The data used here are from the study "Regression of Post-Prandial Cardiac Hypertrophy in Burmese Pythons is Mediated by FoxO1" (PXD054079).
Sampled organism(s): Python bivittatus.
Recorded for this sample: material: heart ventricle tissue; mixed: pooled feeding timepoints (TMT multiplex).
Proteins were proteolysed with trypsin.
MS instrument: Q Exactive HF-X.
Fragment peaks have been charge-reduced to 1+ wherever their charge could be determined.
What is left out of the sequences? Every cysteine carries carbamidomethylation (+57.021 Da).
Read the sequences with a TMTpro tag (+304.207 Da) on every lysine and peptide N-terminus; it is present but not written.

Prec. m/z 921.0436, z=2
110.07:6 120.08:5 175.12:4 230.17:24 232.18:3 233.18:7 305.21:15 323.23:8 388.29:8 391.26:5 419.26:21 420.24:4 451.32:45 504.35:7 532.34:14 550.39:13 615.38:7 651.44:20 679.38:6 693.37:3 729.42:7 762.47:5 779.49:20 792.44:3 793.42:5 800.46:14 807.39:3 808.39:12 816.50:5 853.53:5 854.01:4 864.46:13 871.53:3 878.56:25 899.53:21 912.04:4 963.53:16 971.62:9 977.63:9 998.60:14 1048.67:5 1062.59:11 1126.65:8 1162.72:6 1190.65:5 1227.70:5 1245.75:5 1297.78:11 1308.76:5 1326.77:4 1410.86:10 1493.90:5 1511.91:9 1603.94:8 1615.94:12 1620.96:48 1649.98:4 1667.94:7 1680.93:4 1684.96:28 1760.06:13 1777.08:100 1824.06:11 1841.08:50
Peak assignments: y1 +K = 451.32, y2 +V = 550.39, y3 +T = 651.44, y4 +Q = 779.49, y5 +V = 878.56, y6 +V = 977.63, y7 +A = 1048.67, y8 +N = 1162.72, b1 +N = 419.26, b2 +L = 532.34, b3 +M[+15.9949] = 679.38, b4 +N = 793.42, b5 +A = 864.46, b6 +V = 963.53, b7 +V = 1062.59, b8 +Q = 1190.65, y4-NH3 = 762.47, y9-CH4SO = 1245.75, b3-CH4SO = 615.38, b4-CH4SO = 729.42, b5-CH4SO = 800.46, b6-CH4SO = 899.53, b7-CH4SO = 998.60, b8-CH4SO = 1126.65, b9-CH4SO = 1227.70, b10-CH4SO = 1326.77, a1 = 391.26, a2 = 504.35, prec-H2O²⁺ = 912.04, prec = 1841.08, whole tag = 305.21
Candidates:
1) NLM[+15.9949]NAVVQTVK (confident, 99%)
PTMs: oxidation on M3; Molecular formula: C68[13C]14H143N17[15N]4O23S; Calculated monoisotopic mass: 1840.0737 Da; Mass error: -0.6 ppm; Matched intensity: 51%; Order not fixed by the main ion series: none